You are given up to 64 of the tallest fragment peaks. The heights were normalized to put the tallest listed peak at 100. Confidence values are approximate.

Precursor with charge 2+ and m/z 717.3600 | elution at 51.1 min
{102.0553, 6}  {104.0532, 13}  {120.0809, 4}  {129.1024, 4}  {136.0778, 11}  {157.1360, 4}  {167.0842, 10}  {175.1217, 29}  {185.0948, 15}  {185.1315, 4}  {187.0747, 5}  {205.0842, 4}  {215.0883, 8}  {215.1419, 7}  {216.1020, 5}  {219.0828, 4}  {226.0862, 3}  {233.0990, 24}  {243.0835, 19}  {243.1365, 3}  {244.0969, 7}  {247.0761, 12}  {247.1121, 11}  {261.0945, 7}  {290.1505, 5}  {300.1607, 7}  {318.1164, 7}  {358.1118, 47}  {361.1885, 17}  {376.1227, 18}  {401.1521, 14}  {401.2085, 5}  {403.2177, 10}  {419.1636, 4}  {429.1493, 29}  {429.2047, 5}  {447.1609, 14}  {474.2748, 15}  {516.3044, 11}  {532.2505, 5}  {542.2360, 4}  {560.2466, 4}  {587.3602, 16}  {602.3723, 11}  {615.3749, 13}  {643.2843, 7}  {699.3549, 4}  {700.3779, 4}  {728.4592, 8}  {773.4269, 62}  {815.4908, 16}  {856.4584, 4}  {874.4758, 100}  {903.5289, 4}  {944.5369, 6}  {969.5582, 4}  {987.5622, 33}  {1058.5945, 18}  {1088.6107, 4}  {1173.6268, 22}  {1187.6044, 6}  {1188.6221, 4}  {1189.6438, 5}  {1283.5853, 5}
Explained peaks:
175.1217  y1
290.1505  y2
361.1885  y3
474.2748  y4
587.3602  y5
773.4269  y7
874.4758  y8
987.5622  y9
1058.5945  y10
1173.6268  y11
261.0945  b2
376.1227  b3
447.1609  b4
560.2466  b5
856.4584  y8-18
969.5582  y9-18
243.0835  b2-18
358.1118  b3-18
429.1493  b4-18
542.2360  b5-18
643.2843  b6-18
102.0553  a1
233.0990  a2
419.1636  a4
532.2505  a5
157.1360  internal AL-28
185.1315  internal AL
187.0747  internal DA
215.1419  internal LT
219.0828  internal MD-28
243.1365  internal EI
247.0761  internal MD
300.1607  internal DAL
318.1164  internal MDA
401.2085  internal DALT
104.0532  imm(M)
Suggested sequence: EMDALTGEIIADR (99%)
Modifications: none
Bonds covered: 10 of 12
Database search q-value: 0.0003
From protein: UvrABC system protein B (uvrB, A0A1D2LJC5)
Residues: 227-239
Species: Brochothrix thermosphacta
Measured neutral mass: 1432.705 Da
Order not shown by the fragments: E1-M2, G7-E8

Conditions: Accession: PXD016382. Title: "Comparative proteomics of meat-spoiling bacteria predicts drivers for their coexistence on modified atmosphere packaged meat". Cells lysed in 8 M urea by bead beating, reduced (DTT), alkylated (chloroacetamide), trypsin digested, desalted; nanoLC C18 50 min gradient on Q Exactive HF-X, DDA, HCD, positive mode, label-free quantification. Sample conditions: material: bacterial cells; medium: meat simulation medium; time: exponential growth phase. Proteins were digested with trypsin. Tandem mass spectra were obtained on Q Exactive HF-X by means of HCD fragmentation.